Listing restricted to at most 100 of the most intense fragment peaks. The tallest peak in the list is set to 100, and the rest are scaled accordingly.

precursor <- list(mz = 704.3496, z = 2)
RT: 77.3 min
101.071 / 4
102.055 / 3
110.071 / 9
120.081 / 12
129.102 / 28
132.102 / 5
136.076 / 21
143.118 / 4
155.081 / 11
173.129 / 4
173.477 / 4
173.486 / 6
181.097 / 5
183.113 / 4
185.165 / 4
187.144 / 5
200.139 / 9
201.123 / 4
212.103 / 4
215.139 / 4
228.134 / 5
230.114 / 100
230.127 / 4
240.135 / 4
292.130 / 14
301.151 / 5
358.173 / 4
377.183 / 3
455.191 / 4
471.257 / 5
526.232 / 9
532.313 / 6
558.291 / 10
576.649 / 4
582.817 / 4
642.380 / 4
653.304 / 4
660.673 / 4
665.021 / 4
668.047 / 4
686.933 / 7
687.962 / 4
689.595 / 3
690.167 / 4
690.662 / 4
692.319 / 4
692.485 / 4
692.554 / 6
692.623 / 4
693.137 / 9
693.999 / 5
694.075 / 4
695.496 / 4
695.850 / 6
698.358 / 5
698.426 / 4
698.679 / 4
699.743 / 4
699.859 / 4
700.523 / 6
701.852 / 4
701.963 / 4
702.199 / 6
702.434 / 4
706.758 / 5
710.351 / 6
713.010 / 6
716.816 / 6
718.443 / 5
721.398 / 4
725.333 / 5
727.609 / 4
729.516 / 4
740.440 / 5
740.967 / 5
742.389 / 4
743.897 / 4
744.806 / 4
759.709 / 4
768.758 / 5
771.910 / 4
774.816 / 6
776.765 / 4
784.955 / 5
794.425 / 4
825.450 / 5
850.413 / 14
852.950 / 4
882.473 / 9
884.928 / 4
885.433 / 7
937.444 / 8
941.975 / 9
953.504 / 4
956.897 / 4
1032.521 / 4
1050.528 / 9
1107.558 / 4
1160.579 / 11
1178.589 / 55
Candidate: YQYAGPGLSLGAPGG, 99%
Mods: none; Calculated monoisotopic mass: 1406.6830 Da; Precursor error: +1.1 ppm; Share of listed intensity explained: 46%; Bonds covered: 9 of 14; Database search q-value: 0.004; From protein: Heparan-sulfate 6-O-sulfotransferase 1 (HS6ST1, O60243); Organism: Homo sapiens; Precursor neutral mass: 1406.685 Da; Residues whose order the peaks leave open: Y1-Q2, P6-L8, P13-G15
Annotated peaks: y(3) 230.114, b(12) 1178.589, Y immonium 136.076, b(8) 850.413, b(2) 292.130, b(12)-H2O 1160.579, int. GP 155.081, y(7) 558.291, b(10) 1050.528, b(4) 526.232, y(11) 882.473, b(9) 937.444, y(6) 471.257, y(10) 825.450, y(4) 301.151, Q immonium 101.071, y(3)-H2O 212.103, y(12) 953.504, int. LS 201.123, int. LS-H2O 183.113, b(11) 1107.558, int. LS-CO 173.129, b(10)-H2O 1032.521, b(3) 455.191, y(5) 358.173

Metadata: The sample was sourced from Homo sapiens. Recorded for this sample: run type: fraction series; strain: SK-N-MC expressing HLA-A*02:01; material: cells; health: Ewing sarcoma; treatment: interferon gamma; dose: 100 IU/mL; time: 24 h; extract: HLA class I peptides (bb7.2 immunoprecipitation); fraction: 9. Peptides analyzed as is, no protease digest. The peptide ions were fragmented by HCD; the mass spectrometer was Orbitrap Fusion.